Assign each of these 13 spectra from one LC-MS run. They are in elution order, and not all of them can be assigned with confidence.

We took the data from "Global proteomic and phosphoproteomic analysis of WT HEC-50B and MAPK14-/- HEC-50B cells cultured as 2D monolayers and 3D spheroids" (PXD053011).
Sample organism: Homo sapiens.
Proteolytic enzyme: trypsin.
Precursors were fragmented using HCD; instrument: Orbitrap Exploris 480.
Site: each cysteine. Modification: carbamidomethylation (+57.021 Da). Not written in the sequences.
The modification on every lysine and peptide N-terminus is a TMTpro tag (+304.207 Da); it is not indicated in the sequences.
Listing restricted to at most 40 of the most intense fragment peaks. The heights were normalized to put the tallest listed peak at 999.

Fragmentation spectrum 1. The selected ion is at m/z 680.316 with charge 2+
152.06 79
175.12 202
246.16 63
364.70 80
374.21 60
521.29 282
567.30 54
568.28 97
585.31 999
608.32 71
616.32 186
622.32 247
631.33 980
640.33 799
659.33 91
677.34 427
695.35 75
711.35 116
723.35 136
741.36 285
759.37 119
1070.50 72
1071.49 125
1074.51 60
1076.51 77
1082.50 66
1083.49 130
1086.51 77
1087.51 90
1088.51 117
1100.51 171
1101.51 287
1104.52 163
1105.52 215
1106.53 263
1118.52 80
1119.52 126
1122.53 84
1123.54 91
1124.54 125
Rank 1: TDSS[Phospho]PNQAR 0.99
Elemental formula: C45[13C]7H88N15[15N]2O23P | Intensity explained: 44% | Backbone bonds with an ion: 6 of 8 | Precursor neutral mass: 1358.617 Da
Peak labels: 175.12 -> y1, 246.16 -> y2, 374.21 -> y3, 585.31 -> y5, 521.29 -> b2, 608.32 -> b3, 568.28 -> y5-NH3, 741.36 -> y7-H3PO4, 677.34 -> b4-H3PO4, 631.33 -> p-H3PO4²⁺

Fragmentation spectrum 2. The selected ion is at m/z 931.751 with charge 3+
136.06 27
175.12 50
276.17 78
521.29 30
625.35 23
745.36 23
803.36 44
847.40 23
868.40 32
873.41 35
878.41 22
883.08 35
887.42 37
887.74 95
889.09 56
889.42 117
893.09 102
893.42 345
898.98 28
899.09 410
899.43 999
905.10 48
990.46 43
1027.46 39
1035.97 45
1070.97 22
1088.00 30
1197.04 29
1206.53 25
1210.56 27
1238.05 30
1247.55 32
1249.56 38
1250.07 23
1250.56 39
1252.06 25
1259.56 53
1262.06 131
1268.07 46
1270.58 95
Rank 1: SESS[Phospho]QREGRGESENAGTNQETR 0.50; SES[Phospho]SQREGRGESENAGTNQETR 0.40
These differ only in where the modification sits.
Precursor neutral mass: 2792.231 Da
Peak labels, assuming the first: 175.12 -> y1, 276.17 -> y2, 990.46 -> y9, 1206.53 -> y11, 803.36 -> y15²⁺, 521.29 -> b2, 1259.56 -> b20²⁺, 1088.00 -> y20-H3PO4²⁺, 745.36 -> b11-H3PO4²⁺, 1210.56 -> b20-H3PO4²⁺, 899.09 -> p-H3PO4³⁺, 899.43 -> p-H3PO4³⁺ iso1

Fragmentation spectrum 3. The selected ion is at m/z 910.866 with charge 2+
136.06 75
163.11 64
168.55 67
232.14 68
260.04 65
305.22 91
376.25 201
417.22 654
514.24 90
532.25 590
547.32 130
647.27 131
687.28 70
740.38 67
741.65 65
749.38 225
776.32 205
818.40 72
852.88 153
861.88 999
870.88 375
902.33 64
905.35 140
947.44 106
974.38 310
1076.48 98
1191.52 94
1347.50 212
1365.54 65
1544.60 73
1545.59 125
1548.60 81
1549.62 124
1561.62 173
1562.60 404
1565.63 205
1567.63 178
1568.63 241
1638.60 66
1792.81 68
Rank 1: AGNSDS[Phospho]EEDDANGR 0.99
Elemental formula: C60[13C]7H107N20[15N]2O35P | Intensity explained: 61% | Backbone bonds with an ion: 9 of 13 | Precursor neutral mass: 1819.717 Da
Peak labels: 232.14 -> y2, 417.22 -> y4, 532.25 -> y5, 647.27 -> y6, 776.32 -> y7, 905.35 -> y8, 376.25 -> b1, 547.32 -> b3, 749.38 -> b5, 514.24 -> y5-H2O, 974.38 -> y9-H3PO4, 1347.50 -> y13-H3PO4, 818.40 -> b6-H3PO4, 947.44 -> b7-H3PO4, 1076.48 -> b8-H3PO4, 1191.52 -> b9-H3PO4, 861.88 -> p-H3PO4²⁺, 305.22 -> whole tag

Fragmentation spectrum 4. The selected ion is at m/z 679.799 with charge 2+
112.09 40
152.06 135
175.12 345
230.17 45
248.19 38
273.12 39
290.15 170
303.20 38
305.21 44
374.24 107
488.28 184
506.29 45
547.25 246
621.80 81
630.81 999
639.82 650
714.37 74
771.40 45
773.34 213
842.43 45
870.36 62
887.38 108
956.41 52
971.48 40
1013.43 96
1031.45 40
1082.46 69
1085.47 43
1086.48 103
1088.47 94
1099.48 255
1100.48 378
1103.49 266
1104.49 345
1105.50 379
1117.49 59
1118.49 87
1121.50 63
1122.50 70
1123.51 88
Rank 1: S[Phospho]NPEGAEDR 0.99
Elemental formula: C45[13C]7H85N14[15N]2O24P | Intensity explained: 42% | Backbone bonds with an ion: 5 of 8 | Precursor neutral mass: 1357.583 Da
Peak labels: 175.12 -> y1, 290.15 -> y2, 547.25 -> y5, 773.34 -> y7, 887.38 -> y8, 273.12 -> y2-NH3, 870.36 -> y8-NH3, 488.28 -> b2-H3PO4, 714.37 -> b4-H3PO4, 771.40 -> b5-H3PO4, 842.43 -> b6-H3PO4, 971.48 -> b7-H3PO4, 630.81 -> p-H3PO4²⁺, 112.09 -> immonium R-NH3, 305.21 -> whole tag

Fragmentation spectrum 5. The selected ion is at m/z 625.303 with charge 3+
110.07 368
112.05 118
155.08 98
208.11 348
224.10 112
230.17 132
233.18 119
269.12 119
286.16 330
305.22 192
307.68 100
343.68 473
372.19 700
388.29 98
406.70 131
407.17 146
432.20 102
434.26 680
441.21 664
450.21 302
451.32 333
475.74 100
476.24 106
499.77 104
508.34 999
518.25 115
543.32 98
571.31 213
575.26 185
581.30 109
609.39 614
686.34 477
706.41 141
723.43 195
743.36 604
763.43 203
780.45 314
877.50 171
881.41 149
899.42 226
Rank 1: EHDGS[Phospho]SPGNTGK 0.65; EHDGSS[Phospho]PGNTGK 0.35
These differ only in where the modification sits.
Precursor neutral mass: 1872.887 Da
Peak labels, assuming the first: 451.32 -> y1, 508.34 -> y2, 609.39 -> y3, 723.43 -> y4, 780.45 -> y5, 877.50 -> y6, 434.26 -> b1, 571.31 -> b2, 286.16 -> b2²⁺, 686.34 -> b3, 343.68 -> b3²⁺, 743.36 -> b4, 372.19 -> b4²⁺, 706.41 -> y4-NH3, 763.43 -> y5-NH3, 406.70 -> b5-H3PO4²⁺, 899.42 -> b6-H3PO4, 450.21 -> b6-H3PO4²⁺, 543.32 -> a2, 155.08 -> internal PG, 269.12 -> internal PGN, 110.07 -> immonium H, 305.22 -> whole tag

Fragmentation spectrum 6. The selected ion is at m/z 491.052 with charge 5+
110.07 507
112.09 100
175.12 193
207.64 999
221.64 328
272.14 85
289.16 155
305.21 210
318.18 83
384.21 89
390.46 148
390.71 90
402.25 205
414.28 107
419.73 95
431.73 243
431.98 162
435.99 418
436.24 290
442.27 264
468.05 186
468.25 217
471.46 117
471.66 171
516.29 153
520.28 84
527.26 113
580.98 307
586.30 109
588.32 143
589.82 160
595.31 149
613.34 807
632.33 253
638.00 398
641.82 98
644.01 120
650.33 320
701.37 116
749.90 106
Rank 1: HQERPPESHRVT[Phospho]PNLNR 0.75; HQERPPES[Phospho]HRVTPNLNR 0.25
These differ only in where the modification sits.
Precursor neutral mass: 2450.224 Da
Peak labels, assuming the first: 175.12 -> y1, 289.16 -> y2, 402.25 -> y3, 516.29 -> y4, 613.34 -> y5, 442.27 -> b1, 221.64 -> b1²⁺, 318.18 -> b5³⁺, 589.82 -> b7²⁺, 520.28 -> b10³⁺, 272.14 -> y2-NH3, 588.32 -> y10-H3PO4²⁺, 701.37 -> y12-H3PO4²⁺, 749.90 -> y13-H3PO4²⁺, 419.73 -> b4-NH3²⁺, 468.25 -> b5-NH3²⁺, 414.28 -> a1, 471.46 -> p-H3PO4⁵⁺, 110.07 -> immonium H, 112.09 -> immonium R-NH3, 305.21 -> whole tag, 471.66 -> p-H3PO4⁵⁺ iso1

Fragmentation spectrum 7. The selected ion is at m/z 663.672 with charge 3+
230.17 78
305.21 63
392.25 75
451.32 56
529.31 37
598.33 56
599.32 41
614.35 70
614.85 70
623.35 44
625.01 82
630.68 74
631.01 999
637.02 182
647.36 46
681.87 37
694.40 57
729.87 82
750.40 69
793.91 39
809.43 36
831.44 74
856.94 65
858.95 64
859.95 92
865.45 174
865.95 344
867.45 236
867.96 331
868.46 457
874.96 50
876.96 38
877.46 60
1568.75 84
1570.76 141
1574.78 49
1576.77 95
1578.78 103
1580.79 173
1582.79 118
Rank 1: SHS[Phospho]LSGARDNEK 0.95
Elemental formula: C67[13C]14H136N21[15N]4O30P | Intensity explained: 31% | Backbone bonds with an ion: 6 of 11 | Precursor neutral mass: 1987.994 Da
Peak labels: 451.32 -> y1, 694.40 -> y3, 809.43 -> y4, 647.36 -> y9²⁺, 392.25 -> b1, 529.31 -> b2, 681.87 -> y10-H3PO4²⁺, 750.40 -> y11-H3PO4²⁺, 598.33 -> b3-H3PO4, 599.32 -> b9-H3PO4²⁺, 631.01 -> p-H3PO4³⁺, 305.21 -> whole tag

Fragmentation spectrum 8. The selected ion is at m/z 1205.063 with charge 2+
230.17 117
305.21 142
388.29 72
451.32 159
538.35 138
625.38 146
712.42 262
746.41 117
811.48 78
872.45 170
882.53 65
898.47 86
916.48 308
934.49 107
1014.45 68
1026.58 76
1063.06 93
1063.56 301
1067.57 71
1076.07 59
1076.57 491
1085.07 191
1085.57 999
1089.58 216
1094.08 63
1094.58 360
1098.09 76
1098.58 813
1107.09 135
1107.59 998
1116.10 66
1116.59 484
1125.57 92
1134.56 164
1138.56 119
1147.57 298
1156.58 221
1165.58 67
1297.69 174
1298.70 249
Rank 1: TS[Phospho]RDTS[Phospho]PSSGSAVSSSK 0.35; T[Phospho]SRDTS[Phospho]PSSGSAVSSSK 0.25; TSRDT[Phospho]S[Phospho]PSSGSAVSSSK 0.05
These differ only in where the modification sits.
Precursor neutral mass: 2408.111 Da
Peak labels, assuming the first: 451.32 -> y1, 538.35 -> y2, 625.38 -> y3, 712.42 -> y4, 811.48 -> y5, 882.53 -> y6, 1026.58 -> y8, 1297.69 -> y11, 746.41 -> b4-H3PO4, 1014.45 -> b6-H3PO4, 305.21 -> whole tag, 1298.70 -> y11 iso1

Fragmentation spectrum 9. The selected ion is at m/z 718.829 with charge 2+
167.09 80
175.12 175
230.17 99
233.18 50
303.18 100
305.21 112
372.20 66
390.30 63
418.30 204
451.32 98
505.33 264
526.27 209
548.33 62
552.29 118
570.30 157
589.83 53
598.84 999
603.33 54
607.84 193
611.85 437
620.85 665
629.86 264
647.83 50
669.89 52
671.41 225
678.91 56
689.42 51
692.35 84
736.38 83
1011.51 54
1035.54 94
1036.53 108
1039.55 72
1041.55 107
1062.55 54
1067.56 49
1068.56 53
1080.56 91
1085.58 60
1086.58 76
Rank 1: LSPS[Phospho]PTS[Phospho]QR 0.90; LSPS[Phospho]PT[Phospho]SQR 0.05
These differ only in where the modification sits.
Elemental formula: C48[13C]7H96N14[15N]2O24P2 | Intensity explained: 23% | Backbone bonds with an ion: 4 of 8 | Precursor neutral mass: 1435.643 Da
Peak labels, assuming the first: 175.12 -> y1, 303.18 -> y2, 418.30 -> b1, 505.33 -> b2, 372.20 -> y3-H3PO4, 570.30 -> y5-H3PO4, 671.41 -> b4-H3PO4, 390.30 -> a1, 305.21 -> whole tag

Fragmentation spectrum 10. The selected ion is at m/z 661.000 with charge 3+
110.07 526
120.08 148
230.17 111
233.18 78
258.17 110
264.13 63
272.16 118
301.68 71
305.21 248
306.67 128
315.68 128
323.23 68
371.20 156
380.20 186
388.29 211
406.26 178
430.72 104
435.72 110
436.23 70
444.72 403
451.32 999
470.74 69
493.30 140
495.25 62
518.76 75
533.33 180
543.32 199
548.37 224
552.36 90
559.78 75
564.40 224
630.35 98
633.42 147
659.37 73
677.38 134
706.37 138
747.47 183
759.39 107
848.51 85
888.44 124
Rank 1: THSEEFTNS[Phospho]LK 0.95
Elemental formula: C71[13C]14H136N17[15N]4O30P | Intensity explained: 69% | Backbone bonds with an ion: 7 of 10 | Precursor neutral mass: 1979.978 Da
Peak labels: 451.32 -> y1, 564.40 -> y2, 406.26 -> b1, 543.32 -> b2, 272.16 -> b2²⁺, 630.35 -> b3, 315.68 -> b3²⁺, 759.39 -> b4, 380.20 -> b4²⁺, 888.44 -> b5, 444.72 -> b5²⁺, 633.42 -> y3-H3PO4, 747.47 -> y4-H3PO4, 848.51 -> y5-H3PO4, 306.67 -> b3-H2O²⁺, 371.20 -> b4-H2O²⁺, 435.72 -> b5-H2O²⁺, 559.78 -> b7-H2O²⁺, 110.07 -> immonium H, 120.08 -> immonium F, 305.21 -> whole tag

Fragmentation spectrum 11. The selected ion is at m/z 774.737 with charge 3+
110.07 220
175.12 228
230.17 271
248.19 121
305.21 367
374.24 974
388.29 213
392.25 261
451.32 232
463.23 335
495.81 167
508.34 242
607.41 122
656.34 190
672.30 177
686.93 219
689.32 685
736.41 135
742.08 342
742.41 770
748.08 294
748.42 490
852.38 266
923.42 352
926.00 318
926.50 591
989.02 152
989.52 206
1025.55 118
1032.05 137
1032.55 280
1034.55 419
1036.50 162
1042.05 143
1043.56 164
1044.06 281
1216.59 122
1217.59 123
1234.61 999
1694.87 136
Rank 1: S[Phospho]PSKPTLAYPESNSR 0.90; SPS[Phospho]KPTLAYPESNSR 0.10
These differ only in where the modification sits.
Elemental formula: C86[13C]14H163N22[15N]4O34P | Intensity explained: 52% | Backbone bonds with an ion: 8 of 14 | Precursor neutral mass: 2321.189 Da
Peak labels, assuming the first: 175.12 -> y1, 463.23 -> y4, 689.32 -> y6, 852.38 -> y7, 923.42 -> y8, 1036.50 -> y9, 1234.61 -> y11, 926.00 -> y14²⁺, 672.30 -> y6-NH3, 1216.59 -> y11-H2O, 1217.59 -> y11-NH3, 495.81 -> b4-H3PO4²⁺, 686.93 -> b8-H3PO4²⁺, 742.08 -> p-H3PO4³⁺, 305.21 -> whole tag, 742.41 -> p-H3PO4³⁺ iso1, 926.50 -> y14²⁺ iso1

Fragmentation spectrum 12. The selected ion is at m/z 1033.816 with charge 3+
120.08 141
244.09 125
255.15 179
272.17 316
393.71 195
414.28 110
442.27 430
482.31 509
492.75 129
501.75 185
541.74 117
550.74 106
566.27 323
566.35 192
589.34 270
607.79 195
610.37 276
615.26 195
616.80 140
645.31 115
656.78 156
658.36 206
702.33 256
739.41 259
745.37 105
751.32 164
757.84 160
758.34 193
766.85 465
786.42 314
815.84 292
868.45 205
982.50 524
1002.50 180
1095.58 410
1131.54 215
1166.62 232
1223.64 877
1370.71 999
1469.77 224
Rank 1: HFS[Phospho]QSEETGNEVFGALNEEQPLPR 0.90; HFSQS[Phospho]EETGNEVFGALNEEQPLPR 0.05
These differ only in where the modification sits.
Elemental formula: C125[13C]7H201N34[15N]2O48P | Intensity explained: 91% | Backbone bonds with an ion: 16 of 23 | Precursor neutral mass: 3098.426 Da
Peak labels, assuming the first: 272.17 -> y2, 482.31 -> y4, 610.37 -> y5, 739.41 -> y6, 868.45 -> y7, 982.50 -> y8, 1095.58 -> y9, 1166.62 -> y10, 1223.64 -> y11, 1370.71 -> y12, 1469.77 -> y13, 442.27 -> b1, 589.34 -> b2, 550.74 -> b6²⁺, 615.26 -> b7²⁺, 751.32 -> b10²⁺, 815.84 -> b11²⁺, 255.15 -> y2-NH3, 658.36 -> b3-H3PO4, 786.42 -> b4-H3PO4, 393.71 -> b4-H3PO4²⁺, 1002.50 -> b6-H3PO4, 501.75 -> b6-H3PO4²⁺, 541.74 -> b6-H2O²⁺, 1131.54 -> b7-H3PO4, 566.27 -> b7-H3PO4²⁺, 616.80 -> b8-H3PO4²⁺, 656.78 -> b8-H2O²⁺, 645.31 -> b9-H3PO4²⁺, 702.33 -> b10-H3PO4²⁺, 766.85 -> b11-H3PO4²⁺, 414.28 -> a1, 244.09 -> internal NE, 120.08 -> immonium F

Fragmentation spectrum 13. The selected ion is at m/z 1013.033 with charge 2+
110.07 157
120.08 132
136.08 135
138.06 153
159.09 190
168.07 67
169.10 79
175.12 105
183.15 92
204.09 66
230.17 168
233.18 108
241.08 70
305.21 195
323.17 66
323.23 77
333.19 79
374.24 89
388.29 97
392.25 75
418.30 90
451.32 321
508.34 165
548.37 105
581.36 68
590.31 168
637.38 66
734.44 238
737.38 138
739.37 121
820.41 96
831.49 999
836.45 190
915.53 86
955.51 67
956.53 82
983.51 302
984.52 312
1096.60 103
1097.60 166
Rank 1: ST[Phospho]DFVFIPPEGK 0.75; S[Phospho]TDFVFIPPEGK 0.25
These differ only in where the modification sits.
Precursor neutral mass: 2024.051 Da
Peak labels, assuming the first: 451.32 -> y1, 508.34 -> y2, 637.38 -> y3, 734.44 -> y4, 831.49 -> y5, 392.25 -> b1, 590.31 -> b3-H3PO4, 737.38 -> b4-H3PO4, 836.45 -> b5-H3PO4, 983.51 -> b6-H3PO4, 1096.60 -> b7-H3PO4, 120.08 -> immonium F, 305.21 -> whole tag, 984.52 -> b6-H3PO4 iso1